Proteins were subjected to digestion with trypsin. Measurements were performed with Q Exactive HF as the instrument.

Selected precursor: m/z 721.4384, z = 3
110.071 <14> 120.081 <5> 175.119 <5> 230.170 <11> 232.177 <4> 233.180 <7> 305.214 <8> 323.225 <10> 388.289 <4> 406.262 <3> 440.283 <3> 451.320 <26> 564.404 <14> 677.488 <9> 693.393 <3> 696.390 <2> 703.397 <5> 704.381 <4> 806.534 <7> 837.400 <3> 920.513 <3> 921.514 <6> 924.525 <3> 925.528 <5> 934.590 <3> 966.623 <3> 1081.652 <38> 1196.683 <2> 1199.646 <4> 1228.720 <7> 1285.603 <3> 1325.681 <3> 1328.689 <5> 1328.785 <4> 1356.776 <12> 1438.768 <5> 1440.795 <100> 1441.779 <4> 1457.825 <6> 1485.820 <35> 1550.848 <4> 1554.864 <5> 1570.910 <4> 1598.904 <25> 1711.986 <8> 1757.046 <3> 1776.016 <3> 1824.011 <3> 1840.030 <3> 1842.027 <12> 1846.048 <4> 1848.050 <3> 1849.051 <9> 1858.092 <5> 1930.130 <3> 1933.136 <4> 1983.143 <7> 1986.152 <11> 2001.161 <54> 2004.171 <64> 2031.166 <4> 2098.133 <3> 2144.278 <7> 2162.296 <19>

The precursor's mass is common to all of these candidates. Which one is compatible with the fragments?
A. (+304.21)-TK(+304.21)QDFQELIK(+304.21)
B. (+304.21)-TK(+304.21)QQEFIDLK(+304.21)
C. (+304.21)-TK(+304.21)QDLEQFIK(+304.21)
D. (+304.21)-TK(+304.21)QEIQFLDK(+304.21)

A. The counts of b and y ions that match are 15 for A, 8 for B, 9 for C and 6 for D.

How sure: confident, 99%
Peak assignments:
ion	m/z
b4	1081.652
b7	1485.820
y1	451.320
b8	1598.904
prec	2162.296
y2	564.404
b6	1356.776
y3	677.488
whole tag	305.214
b9	1711.986
y4	806.534
b5	1228.720
a7	1457.825
imm(F)	120.081
a8	1570.910
a6	1328.785
y5	934.590
b1	406.262
y9	1757.046
b3	966.623
y7	1196.683